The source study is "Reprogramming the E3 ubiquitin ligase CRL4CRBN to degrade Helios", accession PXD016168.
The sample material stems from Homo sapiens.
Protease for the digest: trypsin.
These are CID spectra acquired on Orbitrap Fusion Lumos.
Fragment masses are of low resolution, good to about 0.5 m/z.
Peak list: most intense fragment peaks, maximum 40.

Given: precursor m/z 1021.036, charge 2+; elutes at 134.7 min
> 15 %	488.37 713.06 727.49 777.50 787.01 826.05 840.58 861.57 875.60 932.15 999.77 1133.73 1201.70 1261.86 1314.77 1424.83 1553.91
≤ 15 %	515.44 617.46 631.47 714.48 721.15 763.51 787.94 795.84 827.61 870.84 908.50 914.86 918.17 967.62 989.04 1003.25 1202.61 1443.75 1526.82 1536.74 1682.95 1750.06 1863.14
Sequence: [TMT6plex]-ERPDLPPVQYEPVLC[Carbamidomethyl]
Confidence: 99%
PTMs: a TMT 6/10/11-plex tag on the N-terminus and carbamidomethylation on C15; Chemical formula: C89[13C]4H146N21[15N]O27S; Calculated mass: 2040.0553 Da; Protein match: Protein transport protein Sec23B (SEC23B, Q15437); Residues: 47-61; Organism: Homo sapiens; Neutral mass: 2040.057 Da; Peptide ends: one end was not made by the enzyme; Residues whose order the peaks leave open: P3-D4, P6-V8
Assigned peaks:
y4: 488.37
b2: 515.44
y5: 617.46
b9++: 631.47
b10++: 713.06
b4: 727.49
y6-NH3: 763.51
b11++: 777.50
b12++: 826.05
b5: 840.58
b13++: 875.60
y7: 908.50
b14++: 932.15
b8: 1133.73
y10: 1201.70
y10 isotope: 1202.61
b9: 1261.86
y11: 1314.77
b10: 1424.83
y13: 1526.82
b11-NH3: 1536.74
b11: 1553.91
y14: 1682.95
b13: 1750.06
b14: 1863.14